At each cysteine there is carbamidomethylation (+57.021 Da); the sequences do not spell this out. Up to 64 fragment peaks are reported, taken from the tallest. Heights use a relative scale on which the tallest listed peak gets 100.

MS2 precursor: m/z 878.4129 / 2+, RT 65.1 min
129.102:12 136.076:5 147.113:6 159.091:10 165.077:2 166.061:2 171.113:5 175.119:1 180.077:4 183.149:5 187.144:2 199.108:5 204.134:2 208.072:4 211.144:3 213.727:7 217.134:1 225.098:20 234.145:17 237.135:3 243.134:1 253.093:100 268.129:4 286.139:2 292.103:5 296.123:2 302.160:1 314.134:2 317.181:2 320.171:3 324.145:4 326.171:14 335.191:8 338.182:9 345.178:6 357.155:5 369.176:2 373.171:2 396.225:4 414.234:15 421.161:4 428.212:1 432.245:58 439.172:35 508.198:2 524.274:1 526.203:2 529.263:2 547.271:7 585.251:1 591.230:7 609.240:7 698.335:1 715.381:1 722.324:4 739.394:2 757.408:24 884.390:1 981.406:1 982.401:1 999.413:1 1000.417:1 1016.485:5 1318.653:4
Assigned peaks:
129.10	y1-H2O
147.11	y1
159.09	immonium W
171.11	internal LG
183.15	internal PL-CO
199.11	internal PT
211.14	internal PL
225.10	a2
234.15	y2
253.09	b2
268.13	internal PTS-H2O
286.14	internal PTS
296.12	internal DPT-H2O
314.13	internal DPT
317.18	y3-H2O
324.15	internal HW
326.17	internal DPL
335.19	y3
373.17	internal LGSD
414.23	y4-H2O
421.16	b3-H2O
428.21	y8-NH3 2+
432.25	y4
439.17	b3
508.20	b4-H2O
524.27	internal PLDPT
526.20	b4
529.26	y5-H2O
547.27	y5
609.24	b5-H2O
722.32	b6-H2O
739.39	y7-H2O
757.41	y7
884.39	b8
981.41	b9-H2O
982.40	b9-H2O 13C
999.41	b9
1000.42	b9 13C
1016.49	y10
Peptide call: DHWSTLGSDPLDPTSK [99%]
Calculated monoisotopic mass: 1754.8111 Da | Matched intensity: 83% | Cleavages seen: 11 of 15 | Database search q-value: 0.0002 | Protein: Elongation factor 2 (EFT1, P32324) | Cleavage: one end was not made by the enzyme | Order not shown by the fragments: D1-H2, T5-L6, G7-S8, P10-L11

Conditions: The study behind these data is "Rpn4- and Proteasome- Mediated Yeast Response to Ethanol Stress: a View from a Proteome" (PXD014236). The sample derives from Saccharomyces cerevisiae. Sample details: medium: YPD. The protease used was trypsin. Measurements were performed with Q Exactive HF as the instrument.